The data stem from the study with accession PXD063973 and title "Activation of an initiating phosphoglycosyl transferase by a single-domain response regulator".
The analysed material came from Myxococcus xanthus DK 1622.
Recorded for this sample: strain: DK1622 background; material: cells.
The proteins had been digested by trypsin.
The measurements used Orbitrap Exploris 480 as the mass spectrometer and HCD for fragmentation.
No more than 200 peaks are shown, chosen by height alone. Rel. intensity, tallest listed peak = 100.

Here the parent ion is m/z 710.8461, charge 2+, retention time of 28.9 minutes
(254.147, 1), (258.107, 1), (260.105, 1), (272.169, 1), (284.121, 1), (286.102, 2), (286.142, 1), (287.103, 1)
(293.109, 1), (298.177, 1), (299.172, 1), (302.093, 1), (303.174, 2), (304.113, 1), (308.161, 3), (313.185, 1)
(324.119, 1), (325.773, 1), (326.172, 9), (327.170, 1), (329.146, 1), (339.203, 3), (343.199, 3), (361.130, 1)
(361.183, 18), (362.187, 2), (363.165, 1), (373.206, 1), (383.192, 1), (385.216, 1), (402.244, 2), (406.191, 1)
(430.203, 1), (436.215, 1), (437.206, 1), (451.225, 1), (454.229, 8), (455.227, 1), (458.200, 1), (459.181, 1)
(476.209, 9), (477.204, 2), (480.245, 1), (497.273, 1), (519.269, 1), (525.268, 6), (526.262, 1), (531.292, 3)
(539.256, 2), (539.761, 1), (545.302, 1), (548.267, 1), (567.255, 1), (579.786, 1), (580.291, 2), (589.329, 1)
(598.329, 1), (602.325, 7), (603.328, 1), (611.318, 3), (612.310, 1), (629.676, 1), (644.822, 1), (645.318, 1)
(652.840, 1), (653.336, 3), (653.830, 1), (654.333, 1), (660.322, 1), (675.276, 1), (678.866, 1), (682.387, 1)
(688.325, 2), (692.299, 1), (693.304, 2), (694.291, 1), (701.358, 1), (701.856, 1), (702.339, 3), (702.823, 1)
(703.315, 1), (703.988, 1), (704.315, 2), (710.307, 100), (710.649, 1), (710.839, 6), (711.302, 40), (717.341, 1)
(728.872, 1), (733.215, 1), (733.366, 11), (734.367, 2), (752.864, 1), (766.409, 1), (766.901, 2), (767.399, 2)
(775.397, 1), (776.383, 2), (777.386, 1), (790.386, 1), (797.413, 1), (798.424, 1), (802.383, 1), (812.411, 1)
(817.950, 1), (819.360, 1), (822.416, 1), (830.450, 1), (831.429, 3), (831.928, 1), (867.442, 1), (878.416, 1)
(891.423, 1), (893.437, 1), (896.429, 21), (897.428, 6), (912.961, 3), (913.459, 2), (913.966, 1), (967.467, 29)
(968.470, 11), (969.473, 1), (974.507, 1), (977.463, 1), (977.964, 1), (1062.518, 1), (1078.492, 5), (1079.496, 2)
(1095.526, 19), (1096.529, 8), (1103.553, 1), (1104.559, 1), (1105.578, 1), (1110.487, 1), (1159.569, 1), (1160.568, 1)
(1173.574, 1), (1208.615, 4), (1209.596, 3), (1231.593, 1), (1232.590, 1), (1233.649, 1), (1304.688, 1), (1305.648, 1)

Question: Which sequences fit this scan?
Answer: DPLQAYMAEVQR
Estimated confidence: very strong, 99%

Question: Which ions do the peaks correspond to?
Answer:
303.174  y(2)
402.244  y(3)
531.292  y(4)
602.325  y(5)
733.366  y(6)
896.429  y(7)
967.467  y(8)
1095.526  y(9)
548.267  y(9)^2+
1208.615  y(10)
1305.648  y(11)
653.336  y(11)^2+
326.172  b(3)
454.229  b(4)
525.268  b(5)
688.325  b(6)
819.360  b(7)
385.216  y(3)-17
878.416  y(7)-18
1078.492  y(9)-17
539.256  y(9)-18^2+
644.822  y(11)-17^2+
308.161  b(3)-18
436.215  b(4)-18
437.206  b(4)-17
298.177  a(3)
497.273  a(5)
702.339  precursor-17^2+
313.185  internal LQA
339.203  internal PLQ
363.165  internal QAY
539.761  y(9)-18^2+ 13C
603.328  y(5) 13C
645.318  y(11)-17^2+ 13C
734.367  y(6) 13C
897.428  y(7) 13C
968.470  y(8) 13C
969.473  y(8) 13C2
1079.496  y(9)-17 13C
1096.529  y(9) 13C